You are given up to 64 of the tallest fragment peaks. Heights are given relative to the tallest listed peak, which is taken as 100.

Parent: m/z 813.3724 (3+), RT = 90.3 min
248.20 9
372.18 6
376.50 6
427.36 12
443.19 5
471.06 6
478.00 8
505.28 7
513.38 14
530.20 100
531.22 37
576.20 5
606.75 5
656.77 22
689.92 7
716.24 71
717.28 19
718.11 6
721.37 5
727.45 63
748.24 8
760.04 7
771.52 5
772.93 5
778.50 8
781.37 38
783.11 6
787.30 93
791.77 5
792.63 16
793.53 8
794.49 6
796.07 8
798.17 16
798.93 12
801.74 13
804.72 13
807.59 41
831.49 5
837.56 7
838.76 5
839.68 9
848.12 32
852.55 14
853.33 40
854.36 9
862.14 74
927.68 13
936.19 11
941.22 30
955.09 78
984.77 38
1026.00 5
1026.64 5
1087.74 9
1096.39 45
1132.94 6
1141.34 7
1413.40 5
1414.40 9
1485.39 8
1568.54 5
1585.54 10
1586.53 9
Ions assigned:
y5 530.20
y6 +W 716.24
y7 +H 853.33
y7^2 427.36
y8^2 +T 478.00
y9^2 +A 513.38
b2 +[TMT6plex]-C[Carbamidomethyl]D 505.28
b10 1413.40
b12 +AT 1585.54
b13^2 +H 862.14
b14^2 +W 955.09
b12-NH3 1568.54
precursor-H2O^3 807.59
y5+i 531.22
y7+i 854.36
b12+i 1586.53
ID: [TMT6plex]-C[Carbamidomethyl]DLVN[Ammonia-loss]YSYGEATHWPNSGR
Posterior probability: 0.25
Other candidates: other [0.75]

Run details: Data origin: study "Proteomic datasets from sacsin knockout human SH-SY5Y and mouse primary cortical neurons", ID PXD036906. The sample was prepared from Mus musculus. Peptides were generated by digestion with trypsin. Fragmentation | CID. Fragments were measured at unit resolution, so match them within 0.5 m/z.